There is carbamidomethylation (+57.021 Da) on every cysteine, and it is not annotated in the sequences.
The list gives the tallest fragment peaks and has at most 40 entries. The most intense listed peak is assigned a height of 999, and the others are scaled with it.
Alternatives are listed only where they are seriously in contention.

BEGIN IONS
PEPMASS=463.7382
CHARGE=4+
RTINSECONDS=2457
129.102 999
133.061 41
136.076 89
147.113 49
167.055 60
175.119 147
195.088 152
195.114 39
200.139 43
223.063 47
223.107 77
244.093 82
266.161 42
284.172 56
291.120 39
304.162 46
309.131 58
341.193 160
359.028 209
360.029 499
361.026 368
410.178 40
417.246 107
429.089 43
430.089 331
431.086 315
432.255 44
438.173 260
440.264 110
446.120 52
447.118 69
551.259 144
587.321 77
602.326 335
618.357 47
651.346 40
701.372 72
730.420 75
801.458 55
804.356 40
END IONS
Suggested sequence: HGNELKDQEAKGQLER, probability 99%
Molecular formula: C76H126N26O28
Mass error: +0.1 ppm
Explained intensity: 27%
Bond coverage: 10 of 15
Organism: Leishmania tarentolae
Annotated peaks: 175.119 = y1, 304.162 = y2, 417.246 = y3, 602.326 = y5, 730.420 = y6, 801.458 = y7, 651.346 = y11^2+, 195.088 = b2, 309.131 = b3, 438.173 = b4, 551.259 = b5, 291.120 = b3-18, 410.178 = a4
Further peaks fit a co-eluting peptide: MKETAENFVGHK, 3+, precursor 464.23. Ions: 147.113 = y1, 284.172 = y2, 341.193 = y3, 440.264 = y4, 701.372 = y6, 804.356 = b7

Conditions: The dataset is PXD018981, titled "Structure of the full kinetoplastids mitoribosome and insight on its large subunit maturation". The study covers Leishmania tarentolae and Trypanosoma cruzi cruzi. Protease used: trypsin. Fragmentation: HCD; instrument: Q Exactive.